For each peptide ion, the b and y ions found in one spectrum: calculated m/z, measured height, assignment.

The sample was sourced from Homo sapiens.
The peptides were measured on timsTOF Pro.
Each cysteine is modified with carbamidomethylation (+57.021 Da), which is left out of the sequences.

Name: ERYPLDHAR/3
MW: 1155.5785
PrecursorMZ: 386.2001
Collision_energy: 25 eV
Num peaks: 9
246.156 462 y2
286.151 753 b2
383.215 641 y3
449.214 999 b3
498.242 626 y4
611.326 171 y5
659.351 82 b5
708.379 432 y6
774.378 75 b6

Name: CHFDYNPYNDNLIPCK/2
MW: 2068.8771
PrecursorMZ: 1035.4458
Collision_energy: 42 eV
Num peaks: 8
404.196 953 y3
560.192 287 b4
723.255 321 b5
744.407 482 y6
837.298 999 b6
1097.415 115 b8
1553.611 115 b12
1666.695 574 b13

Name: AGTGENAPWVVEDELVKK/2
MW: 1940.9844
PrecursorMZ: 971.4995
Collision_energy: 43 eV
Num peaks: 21
275.208 300 y2
374.276 420 y3
416.178 172 b5
487.360 176 y4
530.221 288 b6
601.258 787 b7
616.403 244 y5
698.310 108 b8
731.430 300 y6
860.472 999 y7
884.390 228 b9
959.541 168 y8
983.458 276 b10
1058.609 40 y9
1082.526 164 b11
1211.569 124 b12
1244.688 100 y10
1326.596 156 b13
1341.741 172 y11
1412.778 108 y12
1526.821 88 y13

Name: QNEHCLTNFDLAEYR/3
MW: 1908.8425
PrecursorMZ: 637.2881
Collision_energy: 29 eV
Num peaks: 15
338.182 250 y2
391.666 645 b6²⁺
467.225 541 y3
499.211 999 b8²⁺
509.210 104 b4
538.262 708 y4
630.259 822 b10²⁺
651.346 603 y5
669.241 427 b5
766.373 531 y6
782.325 510 b6
891.399 677 y14²⁺
913.441 677 y7
997.416 250 b8
1144.484 416 b9

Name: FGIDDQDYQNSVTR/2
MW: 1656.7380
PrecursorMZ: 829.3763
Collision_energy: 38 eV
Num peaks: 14
375.235 102 y3
433.208 222 b4
462.267 369 y4
548.235 244 b5
576.310 999 y5
676.294 275 b6
704.369 515 y6
791.321 191 b7
867.432 253 y7
982.459 302 y8
1082.443 253 b9
1110.517 49 y9
1225.544 111 y10
1340.571 226 y11

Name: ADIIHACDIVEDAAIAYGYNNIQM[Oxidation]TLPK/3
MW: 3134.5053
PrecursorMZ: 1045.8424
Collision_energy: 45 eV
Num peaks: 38
244.166 610 y2
300.155 485 b3
311.171 448 b6²⁺
357.250 470 y3
448.700 330 b8²⁺
458.297 536 y4
505.242 646 b9²⁺
550.298 250 b5
554.776 426 b10²⁺
605.333 360 y5
619.298 360 b11²⁺
619.316 389 y10²⁺
621.336 294 b6
676.811 999 b12²⁺
712.330 492 b13²⁺
729.358 264 y12²⁺
733.391 191 y6
747.848 779 b14²⁺
764.877 889 y13²⁺
781.366 448 b7
804.390 169 b15²⁺
821.419 521 y14²⁺
839.909 272 b16²⁺
846.475 558 y7
856.937 316 y15²⁺
896.393 330 b8
921.441 375 b17²⁺
960.518 309 y8
1009.477 154 b9
1014.491 338 y18²⁺
1074.561 514 y9
1108.546 492 b10
1237.588 455 b11
1237.625 441 y10
1294.646 507 y11
1423.652 73 b13
1494.689 257 b14
1528.746 73 y13

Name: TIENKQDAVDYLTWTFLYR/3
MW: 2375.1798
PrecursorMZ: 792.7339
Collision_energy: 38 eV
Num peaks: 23
215.139 500 b2
344.182 242 b3
415.206 337 b7²⁺
451.266 168 y3
458.225 321 b4
557.772 384 b10²⁺
586.320 247 b5
598.335 731 y4
639.304 300 b11²⁺
699.382 668 y5
714.378 126 b6
746.370 252 b13²⁺
774.398 137 y12²⁺
829.405 226 b7
885.462 999 y6
900.442 541 b8
986.509 652 y7
999.511 195 b9
1081.531 268 y17²⁺
1099.594 200 y8
1114.537 279 b10
1262.657 210 y9
1277.601 53 b11

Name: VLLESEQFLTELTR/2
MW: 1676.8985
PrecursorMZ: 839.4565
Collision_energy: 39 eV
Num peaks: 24
213.160 355 b2
276.167 303 y2
326.244 443 b3
389.251 394 y3
455.286 376 b4
518.293 547 y4
542.318 181 b5
619.341 999 y5
671.361 186 b6
732.425 754 y6
799.420 251 b7
879.493 865 y7
946.488 156 b8
1007.552 579 y8
1059.572 87 b9
1136.595 269 y9
1160.620 14 b10
1223.627 510 y10
1289.662 22 b11
1352.669 298 y11
1402.746 26 b12
1465.753 86 y12
1503.794 41 b13
1578.837 9 y13

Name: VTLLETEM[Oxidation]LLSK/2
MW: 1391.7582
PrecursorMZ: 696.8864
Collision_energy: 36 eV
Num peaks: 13
234.145 988 y2
314.207 719 b3
347.229 517 y3
460.313 415 y4
556.334 337 b5
607.348 483 y5
657.382 449 b6
736.391 460 y6
837.439 999 y7
966.481 640 y8
1079.565 595 y9
1159.628 112 b10
1192.649 292 y10

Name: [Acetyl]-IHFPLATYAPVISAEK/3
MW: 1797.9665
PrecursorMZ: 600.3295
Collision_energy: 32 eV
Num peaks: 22
276.155 358 y2
293.161 353 b2
347.193 246 y3
361.205 539 b6²⁺
372.219 641 y7²⁺
411.729 144 b7²⁺
434.225 418 y4
440.229 293 b3
493.261 218 b8²⁺
537.282 260 b4
547.309 999 y5
646.377 339 y6
650.366 428 b5
721.403 335 b6
743.430 692 y7
814.467 372 y8
822.443 256 y15²⁺
822.451 293 b7
977.530 279 y9
985.514 51 b8
1056.551 228 b9
1078.578 237 y10

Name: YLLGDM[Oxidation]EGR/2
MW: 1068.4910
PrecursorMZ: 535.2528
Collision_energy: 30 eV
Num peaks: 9
232.140 722 y2
277.155 540 b2
361.183 339 y3
390.239 69 b3
508.218 314 y4
623.245 327 y5
680.267 999 y6
793.351 659 y7
906.435 176 y8